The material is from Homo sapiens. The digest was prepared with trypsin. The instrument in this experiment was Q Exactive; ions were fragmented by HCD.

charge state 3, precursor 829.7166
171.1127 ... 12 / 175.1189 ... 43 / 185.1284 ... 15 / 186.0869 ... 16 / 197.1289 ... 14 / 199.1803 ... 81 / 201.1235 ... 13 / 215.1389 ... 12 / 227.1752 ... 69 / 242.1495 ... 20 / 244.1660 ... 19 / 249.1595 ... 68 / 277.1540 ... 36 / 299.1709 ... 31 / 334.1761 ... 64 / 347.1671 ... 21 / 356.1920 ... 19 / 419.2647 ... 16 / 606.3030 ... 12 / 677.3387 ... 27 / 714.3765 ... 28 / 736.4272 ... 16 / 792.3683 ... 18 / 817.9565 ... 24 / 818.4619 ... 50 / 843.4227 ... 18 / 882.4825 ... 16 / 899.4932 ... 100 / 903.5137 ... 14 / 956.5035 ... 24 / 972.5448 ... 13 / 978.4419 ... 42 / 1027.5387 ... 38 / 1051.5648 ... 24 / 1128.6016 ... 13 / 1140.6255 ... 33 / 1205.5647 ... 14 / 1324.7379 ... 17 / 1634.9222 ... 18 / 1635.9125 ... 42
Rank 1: LLLAGYDDFNC(cam)NIWDAMKGDR (probable)
Modifications: carbamidomethylation on C11 | Elemental formula: C109H163N29O34S2 | Theoretical neutral mass: 2486.1359 Da | Precursor mass error: -3.2 ppm | Matched intensity: 31% | Bonds covered: 8 of 20 | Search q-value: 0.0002 | Protein: Guanine nucleotide-binding protein G(I)/G(S)/G(T) subunit beta-2 (GNB2, P62879) | Residues: 284-304 | Neutral mass: 2486.128 Da
Labelled peaks:
171.1127 ... 12 <?> / 175.1189 ... 43 <y(1)> / 185.1284 ... 15 <?> / 186.0869 ... 16 <?> / 197.1289 ... 14 <?> / 199.1803 ... 81 <a(2)> / 201.1235 ... 13 <?> / 215.1389 ... 12 <?> / 227.1752 ... 69 <b(2)> / 242.1495 ... 20 <internal LAG> / 244.1660 ... 19 <?> / 249.1595 ... 68 <?> / 277.1540 ... 36 <?> / 299.1709 ... 31 <?> / 334.1761 ... 64 <?> / 347.1671 ... 21 <y(3)> / 356.1920 ... 19 <?> / 419.2647 ... 16 <?> / 606.3030 ... 12 <y(5)> / 677.3387 ... 27 <y(6)> / 714.3765 ... 28 <?> / 736.4272 ... 16 <?> / 792.3683 ... 18 <y(7)> / 817.9565 ... 24 <?> / 818.4619 ... 50 <?> / 843.4227 ... 18 <b(8)-18> / 882.4825 ... 16 <?> / 899.4932 ... 100 <?> / 903.5137 ... 14 <?> / 956.5035 ... 24 <?> / 972.5448 ... 13 <?> / 978.4419 ... 42 <y(8)> / 1027.5387 ... 38 <?> / 1051.5648 ... 24 <?> / 1128.6016 ... 13 <?> / 1140.6255 ... 33 <?> / 1205.5647 ... 14 <y(10)> / 1324.7379 ... 17 <?> / 1634.9222 ... 18 <?> / 1635.9125 ... 42 <?>